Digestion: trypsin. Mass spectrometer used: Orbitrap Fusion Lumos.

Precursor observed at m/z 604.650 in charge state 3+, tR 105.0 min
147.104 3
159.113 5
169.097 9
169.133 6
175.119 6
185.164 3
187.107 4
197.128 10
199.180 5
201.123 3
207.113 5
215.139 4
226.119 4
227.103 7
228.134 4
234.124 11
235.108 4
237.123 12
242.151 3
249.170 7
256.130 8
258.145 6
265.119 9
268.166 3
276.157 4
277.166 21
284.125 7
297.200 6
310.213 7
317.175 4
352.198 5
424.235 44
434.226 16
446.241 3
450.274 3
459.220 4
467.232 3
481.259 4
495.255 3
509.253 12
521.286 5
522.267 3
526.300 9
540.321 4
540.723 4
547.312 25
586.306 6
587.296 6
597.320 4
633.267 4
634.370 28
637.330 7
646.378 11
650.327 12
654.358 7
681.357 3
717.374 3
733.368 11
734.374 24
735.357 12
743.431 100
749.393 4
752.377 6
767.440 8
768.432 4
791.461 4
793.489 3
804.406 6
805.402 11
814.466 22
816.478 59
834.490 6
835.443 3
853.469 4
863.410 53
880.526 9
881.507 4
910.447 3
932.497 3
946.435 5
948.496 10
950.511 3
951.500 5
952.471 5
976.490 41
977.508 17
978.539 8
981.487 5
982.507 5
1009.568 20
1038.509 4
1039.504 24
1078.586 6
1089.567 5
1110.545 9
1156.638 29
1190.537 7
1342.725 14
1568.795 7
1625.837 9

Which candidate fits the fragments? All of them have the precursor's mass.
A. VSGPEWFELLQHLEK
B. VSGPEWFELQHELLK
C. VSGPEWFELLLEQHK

Option A.

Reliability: very high, 99%
Peak assignments:
ion	m/z
y9	1156.64
y8	1009.57
y10	1342.73
y4	526.30
y13	1625.84
y7	880.53
b2-H2O	169.10
y6	767.44
y12	1568.80
y5-NH3	637.33
y5	654.36
y13-H2O 2+	804.41
y2-H2O	258.15
a2	159.11
b2	187.11
b3-H2O	226.12
y2	276.16